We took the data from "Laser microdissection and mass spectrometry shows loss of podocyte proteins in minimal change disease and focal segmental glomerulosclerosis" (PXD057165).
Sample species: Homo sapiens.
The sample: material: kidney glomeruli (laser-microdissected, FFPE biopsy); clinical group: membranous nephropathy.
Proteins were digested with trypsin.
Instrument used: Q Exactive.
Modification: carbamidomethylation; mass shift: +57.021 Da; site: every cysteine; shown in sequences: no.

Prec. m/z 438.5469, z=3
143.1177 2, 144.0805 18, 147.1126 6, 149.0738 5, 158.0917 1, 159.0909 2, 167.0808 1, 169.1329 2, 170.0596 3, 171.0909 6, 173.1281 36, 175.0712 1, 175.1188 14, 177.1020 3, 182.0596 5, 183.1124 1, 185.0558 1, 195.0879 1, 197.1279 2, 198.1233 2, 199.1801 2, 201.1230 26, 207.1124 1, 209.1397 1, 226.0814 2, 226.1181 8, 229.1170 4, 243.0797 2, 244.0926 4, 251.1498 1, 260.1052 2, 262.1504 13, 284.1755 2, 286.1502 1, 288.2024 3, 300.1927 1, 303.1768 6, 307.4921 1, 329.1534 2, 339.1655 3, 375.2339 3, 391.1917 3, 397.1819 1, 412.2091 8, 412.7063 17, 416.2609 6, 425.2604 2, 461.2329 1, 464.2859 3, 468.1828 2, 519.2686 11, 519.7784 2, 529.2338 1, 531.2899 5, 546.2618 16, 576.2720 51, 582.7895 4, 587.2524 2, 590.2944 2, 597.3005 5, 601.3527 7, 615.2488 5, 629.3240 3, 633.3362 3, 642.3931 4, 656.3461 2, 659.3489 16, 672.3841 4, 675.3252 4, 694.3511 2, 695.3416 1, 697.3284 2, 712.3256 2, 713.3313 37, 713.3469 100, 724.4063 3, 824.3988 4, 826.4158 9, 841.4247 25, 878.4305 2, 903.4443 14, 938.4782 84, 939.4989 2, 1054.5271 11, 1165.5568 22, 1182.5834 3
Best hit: MQDLIHGQESR, 99%
Modifications: none | Chemical formula: C53H88N18O19S | Monoisotopic mass: 1312.6194 Da | Share of listed intensity explained: 25% | From protein: Nuclear receptor-interacting protein 2 (NRIP2, Q9BQI9) | Taxon: Homo sapiens | Observed mass: 1312.619 Da
Peak annotations: 175.1188 is y1 +R | 262.1504 is y2 +S | 391.1917 is y3 +E | 576.2720 is y5 +GQ | 713.3313 is y6 +H | 826.4158 is y7 +I | 939.4989 is y8 +L | 1054.5271 is y9 +D | 1182.5834 is y10 +Q | 260.1052 is b2 +MQ | 158.0917 is y1-NH3 | 1165.5568 is y10-NH3 | 582.7895 is y10-H2O²⁺ | 243.0797 is b2-NH3